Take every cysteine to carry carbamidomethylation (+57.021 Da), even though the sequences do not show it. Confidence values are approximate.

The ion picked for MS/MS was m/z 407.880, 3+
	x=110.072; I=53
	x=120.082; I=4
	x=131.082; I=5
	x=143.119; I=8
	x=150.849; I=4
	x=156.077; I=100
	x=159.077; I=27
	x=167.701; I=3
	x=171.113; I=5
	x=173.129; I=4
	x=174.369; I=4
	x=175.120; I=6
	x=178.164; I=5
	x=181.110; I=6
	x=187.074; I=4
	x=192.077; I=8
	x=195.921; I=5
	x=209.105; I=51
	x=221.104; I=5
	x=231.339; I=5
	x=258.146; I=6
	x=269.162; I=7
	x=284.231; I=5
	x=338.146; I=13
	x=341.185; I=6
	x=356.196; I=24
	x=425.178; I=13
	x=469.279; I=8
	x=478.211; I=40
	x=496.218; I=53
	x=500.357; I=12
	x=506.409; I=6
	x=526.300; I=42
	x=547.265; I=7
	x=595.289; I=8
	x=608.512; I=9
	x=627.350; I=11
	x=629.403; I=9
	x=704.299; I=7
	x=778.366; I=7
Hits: {"AHESAVTGLSLH": 0.99}
Chemical formula: C52H84N16O18
Intensity explained: 79%
Species: Homo sapiens
Observed mass: 1220.618 Da
Assignments:
m/z 156.077: y1
m/z 269.162: y2
m/z 356.196: y3
m/z 469.279: y4
m/z 526.300: y5
m/z 627.350: y6
m/z 209.105: b2
m/z 338.146: b3
m/z 425.178: b4
m/z 496.218: b5
m/z 595.289: b6
m/z 478.211: b5-H2O
m/z 181.110: a2
m/z 131.082: internal SA-CO
m/z 143.119: internal AV-CO
m/z 159.077: internal SA
m/z 171.113: internal AV
m/z 258.146: internal SAV
m/z 110.072: H immonium

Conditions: The biological source of the sample is Homo sapiens. Acquired with HCD fragmentation.